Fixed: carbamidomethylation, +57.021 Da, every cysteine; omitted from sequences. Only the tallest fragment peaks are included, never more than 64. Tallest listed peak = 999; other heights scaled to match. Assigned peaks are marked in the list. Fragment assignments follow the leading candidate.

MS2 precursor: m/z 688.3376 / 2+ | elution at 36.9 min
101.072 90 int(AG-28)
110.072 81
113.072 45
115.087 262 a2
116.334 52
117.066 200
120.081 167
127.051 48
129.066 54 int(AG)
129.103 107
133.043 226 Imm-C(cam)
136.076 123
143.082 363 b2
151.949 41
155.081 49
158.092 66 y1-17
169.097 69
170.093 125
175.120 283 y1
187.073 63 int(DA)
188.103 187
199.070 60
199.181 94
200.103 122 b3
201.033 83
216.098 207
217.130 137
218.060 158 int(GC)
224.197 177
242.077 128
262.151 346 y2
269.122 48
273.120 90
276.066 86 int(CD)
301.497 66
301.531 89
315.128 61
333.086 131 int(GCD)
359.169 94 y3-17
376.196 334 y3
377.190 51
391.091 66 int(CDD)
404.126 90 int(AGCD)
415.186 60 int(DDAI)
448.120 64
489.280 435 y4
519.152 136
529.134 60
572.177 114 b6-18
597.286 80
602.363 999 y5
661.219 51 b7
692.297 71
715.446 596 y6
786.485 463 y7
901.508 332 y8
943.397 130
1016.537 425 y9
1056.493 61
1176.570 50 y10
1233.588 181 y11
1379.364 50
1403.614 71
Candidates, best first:
- AAGCDDAILLNSR [0.99]
Monoisotopic mass: 1374.6562 Da
Intensity explained: 66%
Order not fixed by the main ion series: none

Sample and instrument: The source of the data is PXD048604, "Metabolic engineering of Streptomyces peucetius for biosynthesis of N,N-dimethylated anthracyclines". Sample organism: Streptomyces peucetius subsp. caesius. Digest: trypsin. The spectra come from Q Exactive HF, and fragmentation was by HCD.